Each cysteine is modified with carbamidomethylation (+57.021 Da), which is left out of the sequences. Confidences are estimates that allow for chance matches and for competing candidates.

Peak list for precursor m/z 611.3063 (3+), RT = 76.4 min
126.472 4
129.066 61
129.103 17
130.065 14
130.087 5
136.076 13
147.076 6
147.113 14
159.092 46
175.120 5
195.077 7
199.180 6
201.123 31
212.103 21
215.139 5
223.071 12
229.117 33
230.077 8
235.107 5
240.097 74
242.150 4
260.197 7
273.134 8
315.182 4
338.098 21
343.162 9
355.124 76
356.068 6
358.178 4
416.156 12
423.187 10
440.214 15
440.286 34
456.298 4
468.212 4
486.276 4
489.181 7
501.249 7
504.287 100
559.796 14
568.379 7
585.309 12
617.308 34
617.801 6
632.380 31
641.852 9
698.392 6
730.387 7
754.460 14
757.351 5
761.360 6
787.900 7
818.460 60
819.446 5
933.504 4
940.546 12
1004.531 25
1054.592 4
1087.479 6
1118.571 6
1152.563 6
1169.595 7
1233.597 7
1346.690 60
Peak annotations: y1 +K at 147.113, y2 +L at 260.197, y4 +PM[Oxidation] at 504.287, y5 +K at 632.380, y6 +W at 818.460, y7 +W at 1004.531, y8 +N at 1118.571, y8²⁺ at 559.796, y9 +D at 1233.597, y9²⁺ at 617.308, y10 +L at 1346.690, y11²⁺ +L at 730.387, y12²⁺ +D at 787.900, y1-H2O at 129.103, y1-NH3 at 130.087, y4-CH4SO at 440.286, y4-H2O at 486.276, y5-CH4SO at 568.379, y6-CH4SO at 754.460, y7-CH4SO at 940.546, y9-CH4SO²⁺ at 585.309, y11-CH4SO²⁺ at 698.392, b2-H2O at 240.097, b3-H2O at 355.124, b4-H2O at 468.212, internal DL-CO at 201.123, internal DL at 229.117, internal DN at 230.077, internal WK at 315.182, internal LDN at 343.162, internal PM[Oxidation]L at 358.178, internal DNW at 416.156, imm. W at 159.092
Match: EQDLLDNWWKPM[Oxidation]LK
Assignment confidence: 99%
Modifications: oxidation on M12
Chemical formula: C84H126N20O24S
Precursor error: -0.2 ppm
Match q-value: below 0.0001
Observed mass: 1830.897 Da
Order not fixed by the main ion series: E1-Q2, P11-M12

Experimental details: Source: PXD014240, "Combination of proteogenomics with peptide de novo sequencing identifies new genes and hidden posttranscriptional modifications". Source organism: Sordaria macrospora. Conditions of this sample: strain: R19027 (wild type); genotype: wild type; genome: PRJNA391581; material: mycelium; time: 7 days; medium: BMM liquid medium; method: trypsin digestion, pH 8. The proteins had been digested by trypsin.